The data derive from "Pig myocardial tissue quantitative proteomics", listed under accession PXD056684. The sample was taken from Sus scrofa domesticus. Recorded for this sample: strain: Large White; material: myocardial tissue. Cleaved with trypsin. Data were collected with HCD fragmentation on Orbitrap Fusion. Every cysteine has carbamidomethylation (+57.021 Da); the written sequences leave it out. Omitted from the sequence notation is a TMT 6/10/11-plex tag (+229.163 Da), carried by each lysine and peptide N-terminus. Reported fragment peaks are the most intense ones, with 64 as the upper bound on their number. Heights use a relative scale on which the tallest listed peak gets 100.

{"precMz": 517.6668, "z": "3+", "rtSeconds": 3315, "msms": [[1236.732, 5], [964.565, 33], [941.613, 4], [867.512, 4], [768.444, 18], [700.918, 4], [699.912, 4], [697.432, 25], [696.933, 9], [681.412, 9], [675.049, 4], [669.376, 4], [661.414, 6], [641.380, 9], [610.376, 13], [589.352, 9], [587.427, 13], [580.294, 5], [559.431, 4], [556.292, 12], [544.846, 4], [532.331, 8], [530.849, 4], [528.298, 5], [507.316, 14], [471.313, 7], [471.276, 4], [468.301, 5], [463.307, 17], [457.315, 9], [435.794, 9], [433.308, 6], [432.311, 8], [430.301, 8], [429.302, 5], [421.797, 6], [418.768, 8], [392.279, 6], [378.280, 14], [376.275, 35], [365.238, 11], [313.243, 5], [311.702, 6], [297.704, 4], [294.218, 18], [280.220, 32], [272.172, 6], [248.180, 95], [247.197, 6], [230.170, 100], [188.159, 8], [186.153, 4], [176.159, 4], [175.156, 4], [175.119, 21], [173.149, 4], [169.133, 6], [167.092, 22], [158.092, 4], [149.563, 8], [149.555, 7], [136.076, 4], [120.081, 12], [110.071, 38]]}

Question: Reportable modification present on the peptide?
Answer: No modification to report.

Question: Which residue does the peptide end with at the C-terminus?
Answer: Lysine [K].

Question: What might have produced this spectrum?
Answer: KPVSAFSK (prob. 99%)

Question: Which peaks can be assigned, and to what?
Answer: F immonium (120.081), tag ion (230.170), b1(2+) (294.218), y1 (376.275), b3(2+) (392.279), b4(2+) (435.794), y2 (463.307), b5(2+) (471.313), b6(2+) (544.846), a1 (559.431), b1 (587.427), y3 (610.376), y4 (681.412), y5 (768.444), y6 (867.512), b5 (941.613), y7 (964.565)

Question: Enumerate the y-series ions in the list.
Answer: y1, y2, y3, y4, y5, y6 and y7.